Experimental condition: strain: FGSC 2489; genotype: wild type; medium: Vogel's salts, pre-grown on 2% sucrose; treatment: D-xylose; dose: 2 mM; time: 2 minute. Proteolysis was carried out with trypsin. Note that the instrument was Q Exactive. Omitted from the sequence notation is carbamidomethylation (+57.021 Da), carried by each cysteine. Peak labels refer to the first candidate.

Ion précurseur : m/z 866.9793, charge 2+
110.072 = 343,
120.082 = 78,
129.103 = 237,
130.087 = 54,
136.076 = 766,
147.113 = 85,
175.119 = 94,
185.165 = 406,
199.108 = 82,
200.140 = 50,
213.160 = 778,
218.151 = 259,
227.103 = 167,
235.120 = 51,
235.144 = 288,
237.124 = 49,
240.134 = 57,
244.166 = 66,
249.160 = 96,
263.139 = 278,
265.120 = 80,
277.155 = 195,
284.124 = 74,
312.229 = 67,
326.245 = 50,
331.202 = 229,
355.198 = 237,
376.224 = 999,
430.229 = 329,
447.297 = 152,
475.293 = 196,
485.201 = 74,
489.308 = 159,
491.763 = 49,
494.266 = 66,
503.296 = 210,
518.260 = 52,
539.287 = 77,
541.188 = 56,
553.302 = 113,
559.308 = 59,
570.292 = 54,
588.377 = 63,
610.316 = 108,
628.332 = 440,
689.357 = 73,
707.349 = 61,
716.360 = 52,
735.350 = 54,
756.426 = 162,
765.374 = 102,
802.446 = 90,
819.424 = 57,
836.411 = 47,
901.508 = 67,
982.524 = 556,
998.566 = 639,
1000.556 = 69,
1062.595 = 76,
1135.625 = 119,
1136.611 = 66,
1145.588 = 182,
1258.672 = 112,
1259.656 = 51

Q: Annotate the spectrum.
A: 129.103 -> y1-H2O | 130.087 -> y1-NH3 | 136.076 -> Imm-Y | 147.113 -> y1 | 185.165 -> a2 | 199.108 -> int. PT | 200.140 -> y2-H2O | 213.160 -> b2 | 218.151 -> y2 | 227.103 -> int. PE | 235.144 -> int. YV-CO | 249.160 -> int. LY-CO | 263.139 -> int. YV | 277.155 -> int. LY | 284.124 -> int. PDA | 355.198 -> int. PEK | 376.224 -> b3 | 430.229 -> y4 | 447.297 -> a4 | 475.293 -> b4 | 489.308 -> int. LYVL | 491.763 -> y9++ | 518.260 -> int. YPEK | 539.287 -> int. YVLY | 553.302 -> int. PEKPT | 588.377 -> b5 | 610.316 -> y6-H2O | 628.332 -> y6 | 756.426 -> y7 | 982.524 -> y9 | 1145.588 -> y10 | 1258.672 -> y11

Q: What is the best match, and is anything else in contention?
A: VLYVLYPEKPTPDAK [very high]

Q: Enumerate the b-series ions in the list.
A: b2, b3, b4 and b5.

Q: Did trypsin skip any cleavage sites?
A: Zero.